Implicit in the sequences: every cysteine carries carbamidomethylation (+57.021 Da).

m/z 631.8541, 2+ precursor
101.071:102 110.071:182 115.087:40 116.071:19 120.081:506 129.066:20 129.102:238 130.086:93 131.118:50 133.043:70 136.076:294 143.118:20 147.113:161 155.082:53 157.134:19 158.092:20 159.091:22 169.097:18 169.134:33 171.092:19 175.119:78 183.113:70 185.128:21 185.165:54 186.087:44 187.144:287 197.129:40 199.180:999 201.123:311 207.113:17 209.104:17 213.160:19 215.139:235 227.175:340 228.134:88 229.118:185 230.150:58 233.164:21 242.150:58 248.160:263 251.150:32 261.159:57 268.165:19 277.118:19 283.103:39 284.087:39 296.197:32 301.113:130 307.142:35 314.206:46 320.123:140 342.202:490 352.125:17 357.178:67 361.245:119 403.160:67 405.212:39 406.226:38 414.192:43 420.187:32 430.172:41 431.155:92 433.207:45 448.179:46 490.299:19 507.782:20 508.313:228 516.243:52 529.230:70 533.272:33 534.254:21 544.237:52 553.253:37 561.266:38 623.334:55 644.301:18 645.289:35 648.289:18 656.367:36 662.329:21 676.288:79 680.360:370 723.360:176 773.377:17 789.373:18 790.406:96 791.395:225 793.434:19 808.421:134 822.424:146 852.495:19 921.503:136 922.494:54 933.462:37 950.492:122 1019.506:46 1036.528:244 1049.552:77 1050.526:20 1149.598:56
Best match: ILDIQGDFLTK, confident, 99%
Error: +1.5 ppm
Source protein: Glutamate synthase [NADH] (en(am)-2, V5IN94)
Taxon: Neurospora crassa
Order not shown by the fragments: none
Explained peaks: 199.180 a2, 120.081 imm(F), 342.202 b3, 680.360 y6, 227.175 b2, 201.123 internal LD-28, 187.144 internal LT-28, 248.160 y2, 1036.528 y9, 129.102 y1-18, 215.139 internal LT, 508.313 y4, 791.395 y7-17, 229.118 internal LD, 147.113 y1, 320.123 internal GDF, 921.503 y8, 808.421 y7, 301.113 internal QGD, 361.245 y3, 101.071 imm(Q), 790.406 y7-18, 130.086 y1-17, 357.178 internal DIQ, 242.150 internal IQ, 230.150 y2-18, 261.159 internal FL, 623.334 y5, 1019.506 y9-17, 314.206 a3, 448.179 internal QGDF, 433.207 internal GDFL, 186.087 internal QG, 197.129 internal LT-18, 233.164 internal FL-28, 158.092 internal QG-28, 490.299 y4-18

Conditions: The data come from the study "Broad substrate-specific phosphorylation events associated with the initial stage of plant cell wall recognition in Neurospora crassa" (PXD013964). Species sampled: Neurospora crassa. The sample: strain: FGSC 2489; genotype: wild type; medium: Vogel's salts, pre-grown on 2% sucrose; treatment: glucomannodextrins; dose: 2 mM; time: 2 minute. Proteins were proteolysed with trypsin. The mass spectrometer was Q Exactive.